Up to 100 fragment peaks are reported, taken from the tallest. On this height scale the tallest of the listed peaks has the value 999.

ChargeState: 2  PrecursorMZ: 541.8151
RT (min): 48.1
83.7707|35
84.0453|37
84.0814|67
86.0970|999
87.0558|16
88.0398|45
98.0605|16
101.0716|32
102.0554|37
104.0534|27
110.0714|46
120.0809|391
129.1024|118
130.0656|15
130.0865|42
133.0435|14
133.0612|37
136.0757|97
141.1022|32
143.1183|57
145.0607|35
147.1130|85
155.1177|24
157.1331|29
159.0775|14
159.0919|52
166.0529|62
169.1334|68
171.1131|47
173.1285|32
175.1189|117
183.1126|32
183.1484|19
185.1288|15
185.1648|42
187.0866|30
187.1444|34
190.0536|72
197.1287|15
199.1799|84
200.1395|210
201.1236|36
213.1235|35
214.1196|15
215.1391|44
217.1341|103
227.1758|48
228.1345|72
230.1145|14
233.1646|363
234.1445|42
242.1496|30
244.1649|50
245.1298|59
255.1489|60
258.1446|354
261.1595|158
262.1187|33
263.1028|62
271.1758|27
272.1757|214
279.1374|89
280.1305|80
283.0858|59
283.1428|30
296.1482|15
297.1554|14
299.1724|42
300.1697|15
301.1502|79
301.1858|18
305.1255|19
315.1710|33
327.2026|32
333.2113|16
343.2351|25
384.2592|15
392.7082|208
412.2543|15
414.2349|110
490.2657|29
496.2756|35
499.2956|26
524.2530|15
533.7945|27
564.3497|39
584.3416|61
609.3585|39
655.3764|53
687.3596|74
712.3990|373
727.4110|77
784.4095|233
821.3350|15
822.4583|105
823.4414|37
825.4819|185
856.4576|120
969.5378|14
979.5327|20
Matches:
* LFNVIYVSK | 99%
Mods: none
Calculated mass: 1081.6172 Da
Mass error: -1.4 ppm
Intensity explained: 34%
Backbone bonds with an ion: 7 of 8
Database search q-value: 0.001
Residues whose order the peaks leave open: N3-V4
Ion assignments:
m/z 84.08: immonium K-NH3
m/z 86.10: immonium L/I
m/z 87.06: immonium N
m/z 120.08: immonium F
m/z 129.10: y1-H2O+
m/z 130.09: y1-NH3+
m/z 136.08: immonium Y
m/z 147.11: y1+
m/z 233.16: a2+
m/z 234.14: y2+
m/z 261.16: b2+
m/z 327.20: internal-NVI
m/z 333.21: y3+
m/z 490.27: internal-NVIY
m/z 496.28: y4+
m/z 609.36: y5+
m/z 969.54: y8+

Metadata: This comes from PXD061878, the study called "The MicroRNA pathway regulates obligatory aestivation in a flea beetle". Organism of origin: Psylliodes chrysocephalus. Recorded for this sample: material: whole body, adult females (pool of 4). The protease here was trypsin. Spectra from Q Exactive, fragmentation method HCD.